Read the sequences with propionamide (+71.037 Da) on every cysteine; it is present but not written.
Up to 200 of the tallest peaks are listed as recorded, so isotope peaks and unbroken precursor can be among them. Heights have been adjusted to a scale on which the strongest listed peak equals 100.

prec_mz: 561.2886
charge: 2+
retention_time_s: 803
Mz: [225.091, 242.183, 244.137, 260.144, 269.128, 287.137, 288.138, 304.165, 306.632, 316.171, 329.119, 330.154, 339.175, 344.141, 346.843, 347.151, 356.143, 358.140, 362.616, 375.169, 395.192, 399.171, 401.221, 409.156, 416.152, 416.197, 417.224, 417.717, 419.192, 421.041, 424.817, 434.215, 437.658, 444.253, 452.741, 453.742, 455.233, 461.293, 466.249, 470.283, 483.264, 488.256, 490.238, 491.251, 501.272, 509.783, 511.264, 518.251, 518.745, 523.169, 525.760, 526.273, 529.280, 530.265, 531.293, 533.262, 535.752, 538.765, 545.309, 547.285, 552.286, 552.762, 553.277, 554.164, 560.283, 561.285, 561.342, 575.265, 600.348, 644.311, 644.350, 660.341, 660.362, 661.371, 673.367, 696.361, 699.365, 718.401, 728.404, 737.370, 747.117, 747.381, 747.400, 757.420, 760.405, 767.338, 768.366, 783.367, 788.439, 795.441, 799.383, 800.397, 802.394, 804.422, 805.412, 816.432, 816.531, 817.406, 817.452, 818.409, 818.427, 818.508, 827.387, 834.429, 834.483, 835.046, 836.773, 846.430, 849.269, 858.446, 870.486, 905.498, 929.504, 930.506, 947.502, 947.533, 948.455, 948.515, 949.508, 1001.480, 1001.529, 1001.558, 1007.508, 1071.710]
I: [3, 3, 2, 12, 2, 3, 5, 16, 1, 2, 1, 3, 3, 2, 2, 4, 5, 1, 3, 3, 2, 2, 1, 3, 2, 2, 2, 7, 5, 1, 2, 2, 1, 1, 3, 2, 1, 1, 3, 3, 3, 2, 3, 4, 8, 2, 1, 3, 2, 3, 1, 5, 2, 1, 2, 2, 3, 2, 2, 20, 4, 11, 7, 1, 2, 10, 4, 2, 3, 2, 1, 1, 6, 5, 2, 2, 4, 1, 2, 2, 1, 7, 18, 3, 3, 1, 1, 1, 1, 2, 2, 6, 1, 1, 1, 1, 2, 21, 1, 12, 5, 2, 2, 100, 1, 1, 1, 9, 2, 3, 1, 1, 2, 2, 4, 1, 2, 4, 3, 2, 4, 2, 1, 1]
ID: CLSSLKDER (99%)
Molecular formula: C45H80N14O17S
Matched intensity: 55%
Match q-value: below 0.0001
Source protein: 6-phosphogluconate dehydrogenase, decarboxylating (PGD, P52209)
Residues: 289-297
Neutral mass: 1120.563 Da
Residues the ladder does not order: E8-R9
Assigned peaks:
ion	m/z
a2	260.144
y2-NH3	287.137
b2	288.138
y2	304.165
b3	375.169
y7^2	417.717
y3	419.192
y4-H2O	529.280
y4-NH3	530.265
y4	547.285
parent-H2O^2	552.286
parent-NH3^2	552.762
parent^2	561.285
y5	660.362
y5 M+1	661.371
y6	747.400
b7-H2O	800.397
y7-H2O	816.432
y7-NH3	817.406
y7-NH3 M+1	818.409
y7	834.429
y8-H2O	929.504
y8-NH3	930.506
y8	947.502

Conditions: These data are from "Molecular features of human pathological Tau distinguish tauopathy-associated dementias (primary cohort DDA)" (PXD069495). Material from Homo sapiens was analysed. Recorded for this sample: material: cerebral cortex; clinical group: chronic traumatic encephalopathy; extract: sarkosyl-insoluble fraction. Digestion enzyme: trypsin. The spectra were recorded on timsTOF Pro.